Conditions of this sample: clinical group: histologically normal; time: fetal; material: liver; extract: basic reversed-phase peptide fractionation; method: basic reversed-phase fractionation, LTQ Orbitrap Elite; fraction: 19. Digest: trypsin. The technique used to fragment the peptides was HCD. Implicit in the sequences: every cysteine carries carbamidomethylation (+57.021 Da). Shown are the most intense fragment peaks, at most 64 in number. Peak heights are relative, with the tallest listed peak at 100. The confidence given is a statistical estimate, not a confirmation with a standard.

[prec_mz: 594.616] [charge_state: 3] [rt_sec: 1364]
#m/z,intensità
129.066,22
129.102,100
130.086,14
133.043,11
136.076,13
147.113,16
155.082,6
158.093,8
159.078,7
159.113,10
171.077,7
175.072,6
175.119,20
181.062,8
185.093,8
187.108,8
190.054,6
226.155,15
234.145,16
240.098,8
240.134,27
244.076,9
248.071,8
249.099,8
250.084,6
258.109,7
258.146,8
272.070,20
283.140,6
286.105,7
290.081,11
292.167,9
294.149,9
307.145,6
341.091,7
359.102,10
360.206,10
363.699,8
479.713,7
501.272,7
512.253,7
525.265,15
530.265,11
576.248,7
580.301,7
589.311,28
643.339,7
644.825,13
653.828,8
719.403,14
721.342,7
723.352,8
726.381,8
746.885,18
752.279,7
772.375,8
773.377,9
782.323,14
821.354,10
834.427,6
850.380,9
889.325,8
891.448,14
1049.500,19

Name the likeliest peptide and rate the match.
1. ECSVEKGTGDSLRESK (99%)

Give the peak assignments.
129.102 (y1-H2O) | 130.086 (y1-NH3) | 133.043 (imm(C(cam))) | 147.113 (y1) | 234.145 (y2) | 272.070 (b2-H2O) | 290.081 (b2) | 359.102 (b3-H2O) | 360.206 (y6 2+) | 501.272 (y4-H2O) | 525.265 (y10 2+) | 580.301 (y11-H2O 2+) | 589.311 (y11 2+) | 644.825 (y12-H2O 2+) | 653.828 (y12 2+) | 719.403 (y6) | 746.885 (y14 2+) | 834.427 (y7) | 891.448 (y8)